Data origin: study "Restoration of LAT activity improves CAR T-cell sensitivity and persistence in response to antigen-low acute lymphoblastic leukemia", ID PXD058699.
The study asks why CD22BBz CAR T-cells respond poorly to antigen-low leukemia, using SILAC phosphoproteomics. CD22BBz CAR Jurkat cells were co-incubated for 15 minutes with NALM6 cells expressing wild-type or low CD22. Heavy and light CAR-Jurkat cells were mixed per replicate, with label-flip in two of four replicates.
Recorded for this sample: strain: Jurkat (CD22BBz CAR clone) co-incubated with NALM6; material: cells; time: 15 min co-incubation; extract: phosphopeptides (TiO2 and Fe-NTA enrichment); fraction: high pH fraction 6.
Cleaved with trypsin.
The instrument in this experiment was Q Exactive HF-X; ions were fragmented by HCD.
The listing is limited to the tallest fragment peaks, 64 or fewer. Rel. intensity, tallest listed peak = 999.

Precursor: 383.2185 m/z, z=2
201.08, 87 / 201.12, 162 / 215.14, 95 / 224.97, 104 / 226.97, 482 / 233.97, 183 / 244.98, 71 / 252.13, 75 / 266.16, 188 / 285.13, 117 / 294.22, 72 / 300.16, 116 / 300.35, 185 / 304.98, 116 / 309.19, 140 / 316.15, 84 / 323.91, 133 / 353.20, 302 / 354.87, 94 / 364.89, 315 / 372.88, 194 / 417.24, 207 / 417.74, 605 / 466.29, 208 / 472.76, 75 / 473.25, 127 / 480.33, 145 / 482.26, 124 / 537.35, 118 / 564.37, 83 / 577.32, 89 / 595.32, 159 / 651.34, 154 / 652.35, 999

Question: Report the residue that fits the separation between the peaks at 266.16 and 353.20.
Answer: Spacing 87.04 -> serine (S), residue mass 87.03.

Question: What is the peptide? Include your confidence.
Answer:
1. LGELSDK[Label:2H(4)] (confident)

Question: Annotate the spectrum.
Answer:
y(2) 266.16
b(3) 300.16
LSD internal 316.15
y(3) 353.20
b(5)-H2O 482.26
y(5)-H2O 577.32
y(5) 595.32
y(6) 652.35

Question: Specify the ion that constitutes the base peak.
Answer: The peak at m/z 652.35 comes from y(6), that is, the last 6 residues (GELSDK), charge 1+.

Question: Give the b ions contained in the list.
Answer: b3.